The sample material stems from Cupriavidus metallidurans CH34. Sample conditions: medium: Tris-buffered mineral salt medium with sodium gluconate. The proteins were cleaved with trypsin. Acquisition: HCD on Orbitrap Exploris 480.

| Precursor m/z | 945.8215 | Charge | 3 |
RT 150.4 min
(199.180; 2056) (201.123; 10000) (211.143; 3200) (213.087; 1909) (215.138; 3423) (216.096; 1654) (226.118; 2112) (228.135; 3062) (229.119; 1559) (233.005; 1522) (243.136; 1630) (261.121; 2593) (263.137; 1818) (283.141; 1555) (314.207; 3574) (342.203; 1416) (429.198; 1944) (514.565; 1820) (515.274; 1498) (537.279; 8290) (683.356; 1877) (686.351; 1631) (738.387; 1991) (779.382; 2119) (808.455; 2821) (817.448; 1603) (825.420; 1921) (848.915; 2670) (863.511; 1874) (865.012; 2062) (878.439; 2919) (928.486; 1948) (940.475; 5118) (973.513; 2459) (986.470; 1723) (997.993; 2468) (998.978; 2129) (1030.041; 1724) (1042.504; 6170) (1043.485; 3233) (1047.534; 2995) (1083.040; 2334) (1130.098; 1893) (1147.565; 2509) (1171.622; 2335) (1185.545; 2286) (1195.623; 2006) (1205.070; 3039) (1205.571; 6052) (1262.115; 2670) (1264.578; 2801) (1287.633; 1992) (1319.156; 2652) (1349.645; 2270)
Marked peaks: y5 at 537.28, y10 at 1042.50, y17^2 at 940.48, y18^2 at 997.99, y19^2 at 1047.53, y20^2 at 1083.04, y21^2 at 1147.57, y22^2 at 1205.07, b2 at 201.12, b3 at 314.21, int(LLD) at 342.20, int(LDEA) at 429.20, y22^2 13C at 1205.57
Shortlist: {"TVLLDEAVDALVWRPDGAYVDGTFGR": 0.90}
Modifications: none
Monoisotopic mass: 2834.4239 Da
Mass error: +6.6 ppm
Explained intensity: 39%
Organism: Cupriavidus metallidurans
Measured neutral mass: 2834.443 Da
Order not fixed by the main ion series: T1-V2, A10-D16, G17-D21, G22-R26